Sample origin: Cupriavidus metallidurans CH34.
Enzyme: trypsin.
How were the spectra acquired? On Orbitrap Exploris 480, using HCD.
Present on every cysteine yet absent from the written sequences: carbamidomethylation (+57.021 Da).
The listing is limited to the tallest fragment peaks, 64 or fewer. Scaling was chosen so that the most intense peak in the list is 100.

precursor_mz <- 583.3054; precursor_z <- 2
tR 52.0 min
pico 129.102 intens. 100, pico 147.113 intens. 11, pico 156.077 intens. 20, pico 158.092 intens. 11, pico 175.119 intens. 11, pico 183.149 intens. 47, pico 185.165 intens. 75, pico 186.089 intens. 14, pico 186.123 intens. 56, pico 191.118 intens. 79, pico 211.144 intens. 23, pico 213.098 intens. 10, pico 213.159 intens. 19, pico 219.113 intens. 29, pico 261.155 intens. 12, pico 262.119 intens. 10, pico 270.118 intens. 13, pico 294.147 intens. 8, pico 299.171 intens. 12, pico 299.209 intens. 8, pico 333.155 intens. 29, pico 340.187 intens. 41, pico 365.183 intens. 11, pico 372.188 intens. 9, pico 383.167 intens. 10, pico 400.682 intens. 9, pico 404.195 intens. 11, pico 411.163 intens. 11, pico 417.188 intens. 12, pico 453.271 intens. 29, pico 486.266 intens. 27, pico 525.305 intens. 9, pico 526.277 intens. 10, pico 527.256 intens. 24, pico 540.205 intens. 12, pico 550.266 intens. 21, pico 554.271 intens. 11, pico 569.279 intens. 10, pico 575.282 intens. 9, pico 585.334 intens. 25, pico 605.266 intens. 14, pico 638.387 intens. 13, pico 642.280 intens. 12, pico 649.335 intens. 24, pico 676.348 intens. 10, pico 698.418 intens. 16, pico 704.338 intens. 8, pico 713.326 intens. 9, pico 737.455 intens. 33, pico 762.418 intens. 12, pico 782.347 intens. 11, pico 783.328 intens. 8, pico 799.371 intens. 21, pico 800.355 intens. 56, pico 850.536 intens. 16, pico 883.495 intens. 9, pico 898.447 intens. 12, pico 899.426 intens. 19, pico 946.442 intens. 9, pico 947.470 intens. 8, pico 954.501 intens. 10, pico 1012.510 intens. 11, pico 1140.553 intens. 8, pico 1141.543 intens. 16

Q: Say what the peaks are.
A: 147.113 -> y(1) | 294.147 -> y(2) | 365.183 -> y(3) | 550.266 -> y(5) | 649.335 -> y(6) | 762.418 -> y(7) | 219.113 -> b(2) | 333.155 -> b(3) | 404.195 -> b(4) | 129.102 -> y(1)-H2O | 486.266 -> y(5)-CH4SO | 585.334 -> y(6)-CH4SO | 698.418 -> y(7)-CH4SO | 883.495 -> y(9)-CH4SO | 191.118 -> a(2)

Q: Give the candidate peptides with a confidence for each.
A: AFNALVGQAM[Oxidation]K
Certainty: 99%

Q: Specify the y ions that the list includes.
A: y1, y2, y3, y5, y6 and y7.

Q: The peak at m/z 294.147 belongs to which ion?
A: Peak at m/z 294.147, assigned y(2): the last 2 residues (MK), charge 1+.